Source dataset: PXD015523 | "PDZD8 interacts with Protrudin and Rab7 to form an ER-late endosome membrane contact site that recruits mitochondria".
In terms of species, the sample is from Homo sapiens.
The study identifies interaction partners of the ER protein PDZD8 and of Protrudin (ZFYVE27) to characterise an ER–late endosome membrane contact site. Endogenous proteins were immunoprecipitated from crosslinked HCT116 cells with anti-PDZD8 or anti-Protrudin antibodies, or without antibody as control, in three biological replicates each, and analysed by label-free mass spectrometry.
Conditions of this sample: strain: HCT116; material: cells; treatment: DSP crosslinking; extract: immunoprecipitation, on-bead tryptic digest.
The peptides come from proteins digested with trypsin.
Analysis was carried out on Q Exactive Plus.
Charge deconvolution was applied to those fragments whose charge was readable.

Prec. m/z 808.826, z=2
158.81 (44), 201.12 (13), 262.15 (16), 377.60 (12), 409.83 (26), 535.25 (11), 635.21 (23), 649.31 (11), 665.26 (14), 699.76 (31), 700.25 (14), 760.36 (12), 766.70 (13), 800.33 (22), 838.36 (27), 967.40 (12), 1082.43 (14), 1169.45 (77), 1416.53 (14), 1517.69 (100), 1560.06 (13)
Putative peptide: ISSC(cam)SDESSNSNSSR
Confidence: 99%
Also possible: -
Formula: C58H97N21O31S
Theoretical neutral mass: 1615.6380 Da
Explained intensity: 45%
Species: Homo sapiens
Fragment matches: b2 = 201.12, y2 = 262.15, y12++ = 665.26, y13-H2O++ = 699.76, y13-NH3++ = 700.25, y8 = 838.36, y9 = 967.40, y10 = 1082.43, y11 = 1169.45, y13 = 1416.53